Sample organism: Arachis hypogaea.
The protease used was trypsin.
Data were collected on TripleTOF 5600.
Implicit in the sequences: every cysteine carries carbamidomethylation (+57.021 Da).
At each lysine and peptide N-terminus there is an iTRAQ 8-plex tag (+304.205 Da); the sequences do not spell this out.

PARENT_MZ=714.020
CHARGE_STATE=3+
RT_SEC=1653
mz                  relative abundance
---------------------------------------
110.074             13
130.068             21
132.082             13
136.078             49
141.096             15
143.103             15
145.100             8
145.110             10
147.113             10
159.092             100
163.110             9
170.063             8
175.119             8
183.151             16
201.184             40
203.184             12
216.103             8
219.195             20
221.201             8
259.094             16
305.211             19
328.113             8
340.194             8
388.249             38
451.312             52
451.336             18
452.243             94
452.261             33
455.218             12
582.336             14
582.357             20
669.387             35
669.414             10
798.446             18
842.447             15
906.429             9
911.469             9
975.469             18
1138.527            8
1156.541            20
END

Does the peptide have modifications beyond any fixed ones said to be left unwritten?
Yes, specifically oxidation on M1.

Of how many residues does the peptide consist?
12 residues.

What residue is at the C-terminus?
That is lysine (K).

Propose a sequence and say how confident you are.
1) M(+15.99)PLEDSYWESMK (0.99)

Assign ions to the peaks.
W immonium 159.092
b1 452.243
y1 451.312
Y immonium 136.078
y3 669.387
b7 1156.541
y2 582.357
whole tag 305.211
b6-H2O 975.469
y4 798.446
b5-CH4SO 842.447
b7-H2O 1138.527

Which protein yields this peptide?
Cytosol aminopeptidase domain-containing protein (Ahy_A01g001368, A0A445EN18), residues 496 to 507 (not unique: other genes encoding it, 1).

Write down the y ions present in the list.
y1, y2, y3 and y4.